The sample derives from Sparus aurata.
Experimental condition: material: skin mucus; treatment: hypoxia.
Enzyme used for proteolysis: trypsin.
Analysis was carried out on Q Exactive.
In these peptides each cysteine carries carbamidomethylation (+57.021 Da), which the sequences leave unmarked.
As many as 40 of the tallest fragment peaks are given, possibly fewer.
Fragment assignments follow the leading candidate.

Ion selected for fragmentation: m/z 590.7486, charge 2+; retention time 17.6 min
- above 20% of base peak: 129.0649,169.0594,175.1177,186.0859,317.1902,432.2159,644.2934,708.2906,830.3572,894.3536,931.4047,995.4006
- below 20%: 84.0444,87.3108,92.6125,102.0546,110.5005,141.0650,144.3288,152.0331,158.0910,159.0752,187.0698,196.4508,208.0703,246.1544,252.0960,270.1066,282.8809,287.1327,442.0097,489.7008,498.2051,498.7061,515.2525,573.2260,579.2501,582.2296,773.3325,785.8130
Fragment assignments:
  175.1177 y1 +R
  246.1544 y2 +A
  317.1902 y3 +A
  432.2159 y4 +D
  579.2501 y5 +M(ox)
  708.2906 y6 +E
  894.3536 y8 +GE
  995.4006 y9 +T
  498.2051 y9++
  186.0859 b2 +GQ
  287.1327 b3 +T
  515.2525 y5-CH4SO
  644.2934 y6-CH4SO
  773.3325 y7-CH4SO
  830.3572 y8-CH4SO
  931.4047 y9-CH4SO
  169.0594 b2-NH3
  270.1066 b3-NH3
  158.0910 a2
  582.2296 precursor-NH3++
  141.0650 int. TG-H2O
  159.0752 int. TG
  187.0698 int. GE
  84.0444 Imm-E-H2O
  102.0546 Imm-E
  498.7061 y9++ iso1
Best candidate: GQTGEEM(ox)DAAR
Reliability: 99%
Modified residues: oxidation on M7 | Chemical formula: C44H73N15O21S | Theoretical neutral mass: 1179.4826 Da | Precursor error: +0.0 ppm | Explained intensity: 81% | Organism: Sparus aurata | Stretches of unproven order: G1-Q2, G4-E5